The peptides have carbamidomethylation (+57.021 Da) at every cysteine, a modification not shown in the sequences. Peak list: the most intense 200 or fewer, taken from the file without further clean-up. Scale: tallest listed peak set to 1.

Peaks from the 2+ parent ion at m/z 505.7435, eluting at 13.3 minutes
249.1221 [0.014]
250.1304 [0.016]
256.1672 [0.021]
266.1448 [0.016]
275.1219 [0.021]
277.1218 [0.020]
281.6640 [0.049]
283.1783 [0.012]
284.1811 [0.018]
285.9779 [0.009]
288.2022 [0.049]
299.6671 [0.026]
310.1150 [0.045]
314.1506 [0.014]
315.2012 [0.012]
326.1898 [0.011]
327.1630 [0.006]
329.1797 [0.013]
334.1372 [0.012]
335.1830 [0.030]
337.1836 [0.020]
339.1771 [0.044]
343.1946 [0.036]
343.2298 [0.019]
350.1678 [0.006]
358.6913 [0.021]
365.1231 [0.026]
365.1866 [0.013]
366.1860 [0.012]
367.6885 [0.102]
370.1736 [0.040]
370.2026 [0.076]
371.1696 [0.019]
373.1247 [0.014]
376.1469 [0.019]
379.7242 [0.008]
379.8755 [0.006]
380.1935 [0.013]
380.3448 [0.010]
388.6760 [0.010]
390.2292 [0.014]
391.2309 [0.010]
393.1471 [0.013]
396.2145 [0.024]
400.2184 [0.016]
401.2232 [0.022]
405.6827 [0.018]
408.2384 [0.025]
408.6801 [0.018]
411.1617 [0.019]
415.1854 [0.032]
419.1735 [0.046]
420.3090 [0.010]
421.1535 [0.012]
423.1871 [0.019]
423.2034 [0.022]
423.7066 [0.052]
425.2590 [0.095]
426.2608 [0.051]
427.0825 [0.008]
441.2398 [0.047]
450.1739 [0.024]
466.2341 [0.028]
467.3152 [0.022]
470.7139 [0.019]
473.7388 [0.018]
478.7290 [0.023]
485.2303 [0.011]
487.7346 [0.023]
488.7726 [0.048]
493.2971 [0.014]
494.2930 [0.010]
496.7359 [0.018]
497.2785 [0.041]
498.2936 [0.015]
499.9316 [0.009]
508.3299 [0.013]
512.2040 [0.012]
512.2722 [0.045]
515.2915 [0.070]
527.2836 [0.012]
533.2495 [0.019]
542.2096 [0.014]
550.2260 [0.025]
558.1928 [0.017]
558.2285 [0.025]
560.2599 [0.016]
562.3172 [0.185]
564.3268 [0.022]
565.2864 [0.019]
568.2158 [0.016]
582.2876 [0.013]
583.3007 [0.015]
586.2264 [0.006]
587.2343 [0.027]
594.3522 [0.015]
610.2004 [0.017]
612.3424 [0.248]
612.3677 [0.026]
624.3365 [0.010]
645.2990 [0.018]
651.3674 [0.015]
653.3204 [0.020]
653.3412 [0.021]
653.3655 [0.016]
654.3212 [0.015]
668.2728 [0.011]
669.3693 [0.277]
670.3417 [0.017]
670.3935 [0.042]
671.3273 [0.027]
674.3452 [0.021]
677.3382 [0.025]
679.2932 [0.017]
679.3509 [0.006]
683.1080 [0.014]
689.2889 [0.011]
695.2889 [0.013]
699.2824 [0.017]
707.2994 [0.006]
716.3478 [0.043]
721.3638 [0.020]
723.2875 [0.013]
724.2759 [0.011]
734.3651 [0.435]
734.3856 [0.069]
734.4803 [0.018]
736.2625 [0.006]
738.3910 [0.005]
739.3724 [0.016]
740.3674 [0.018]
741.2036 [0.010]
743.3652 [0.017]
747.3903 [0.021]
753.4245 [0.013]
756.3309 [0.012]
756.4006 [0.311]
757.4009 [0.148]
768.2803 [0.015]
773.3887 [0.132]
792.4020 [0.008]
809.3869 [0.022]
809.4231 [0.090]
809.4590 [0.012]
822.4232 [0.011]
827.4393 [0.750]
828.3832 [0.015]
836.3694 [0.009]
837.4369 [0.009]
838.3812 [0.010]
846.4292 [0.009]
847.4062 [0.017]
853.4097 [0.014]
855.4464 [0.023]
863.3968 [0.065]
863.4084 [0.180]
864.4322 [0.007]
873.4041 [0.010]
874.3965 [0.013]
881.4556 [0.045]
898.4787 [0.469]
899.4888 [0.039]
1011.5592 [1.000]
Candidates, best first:
- FEGDHHLR	0.99
Elemental formula: C44H63N15O13 | Calculated mass: 1009.4730 Da | Cleavages seen: 7 of 7 | Observed mass: 1009.472 Da | Stretches of unproven order: none
Assigned peaks: 249.1221 is a2, 277.1218 is b2, 281.6640 is y4²⁺, 288.2022 is y2, 334.1372 is b3, 339.1771 is y5²⁺, 367.6885 is y6²⁺, 408.2384 is y3-NH3, 423.2034 is y7-H2O²⁺, 425.2590 is y3, 426.2608 is y3 13C, 496.7359 is precursor-H2O²⁺, 558.2285 is a5, 562.3172 is y4, 568.2158 is b5-H2O, 586.2264 is b5, 677.3382 is y5, 695.2889 is a6, 716.3478 is y6-H2O, 723.2875 is b6, 734.3651 is y6, 836.3694 is b7, 863.4084 is y7
Another precursor seems to contribute: LAASGPKPDR [z=2] - 256.1672 is b3, 343.1946 is b4, 400.2184 is b5, 515.2915 is y4, 612.3424 is y5, 669.3693 is y6, 756.4006 is y7, 827.4393 is y8

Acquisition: The sample was prepared from Caulobacter vibrioides NA1000. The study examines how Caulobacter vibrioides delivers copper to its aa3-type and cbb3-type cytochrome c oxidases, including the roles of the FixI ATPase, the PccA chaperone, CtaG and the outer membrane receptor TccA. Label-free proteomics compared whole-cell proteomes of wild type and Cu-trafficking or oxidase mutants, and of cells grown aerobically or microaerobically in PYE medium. The sample: strain: NA1000; material: whole cells. Enzymatic digestion was performed using trypsin. Data were collected on timsTOF Pro.